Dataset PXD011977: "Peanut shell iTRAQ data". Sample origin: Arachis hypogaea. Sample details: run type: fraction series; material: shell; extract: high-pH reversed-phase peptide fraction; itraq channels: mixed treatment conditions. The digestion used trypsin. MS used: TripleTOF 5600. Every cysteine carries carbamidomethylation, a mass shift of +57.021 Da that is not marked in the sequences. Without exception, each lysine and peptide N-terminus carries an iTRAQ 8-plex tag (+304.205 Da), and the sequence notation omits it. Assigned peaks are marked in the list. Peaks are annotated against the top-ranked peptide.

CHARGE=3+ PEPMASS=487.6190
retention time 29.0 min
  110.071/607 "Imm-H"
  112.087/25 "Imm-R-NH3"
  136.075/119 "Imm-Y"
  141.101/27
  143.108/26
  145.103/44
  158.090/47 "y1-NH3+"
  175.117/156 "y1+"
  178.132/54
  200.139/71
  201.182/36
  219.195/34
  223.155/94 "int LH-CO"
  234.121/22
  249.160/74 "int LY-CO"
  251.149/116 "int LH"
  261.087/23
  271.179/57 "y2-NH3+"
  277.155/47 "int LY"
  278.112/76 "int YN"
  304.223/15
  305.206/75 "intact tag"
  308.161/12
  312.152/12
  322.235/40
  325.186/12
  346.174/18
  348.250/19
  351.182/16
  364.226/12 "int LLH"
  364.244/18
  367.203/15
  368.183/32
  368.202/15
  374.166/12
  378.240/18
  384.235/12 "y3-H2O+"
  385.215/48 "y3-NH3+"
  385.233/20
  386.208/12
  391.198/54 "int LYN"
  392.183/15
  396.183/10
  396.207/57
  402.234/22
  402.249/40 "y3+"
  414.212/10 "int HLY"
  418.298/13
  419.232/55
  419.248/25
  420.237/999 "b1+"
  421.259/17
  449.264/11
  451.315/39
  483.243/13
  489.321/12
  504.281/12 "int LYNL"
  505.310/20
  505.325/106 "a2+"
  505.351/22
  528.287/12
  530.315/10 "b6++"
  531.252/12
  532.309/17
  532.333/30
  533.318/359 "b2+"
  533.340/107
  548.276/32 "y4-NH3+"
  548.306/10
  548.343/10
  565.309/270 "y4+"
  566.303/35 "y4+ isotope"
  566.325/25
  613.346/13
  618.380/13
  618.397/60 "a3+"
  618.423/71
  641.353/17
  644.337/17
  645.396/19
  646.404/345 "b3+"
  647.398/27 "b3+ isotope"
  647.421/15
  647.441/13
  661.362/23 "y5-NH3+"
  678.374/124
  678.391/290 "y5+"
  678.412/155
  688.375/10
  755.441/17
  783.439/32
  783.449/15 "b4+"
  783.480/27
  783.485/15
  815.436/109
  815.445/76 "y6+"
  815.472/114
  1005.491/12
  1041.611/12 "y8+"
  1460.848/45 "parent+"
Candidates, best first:
* DLLHLYNLR [very strong]
Formula: C60[13C]7H109N18[15N]O17
Theoretical neutral mass: 1459.8454 Da
Matched intensity: 69%
Cleavages seen: 7 of 8
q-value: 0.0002
Measured neutral mass: 1459.835 Da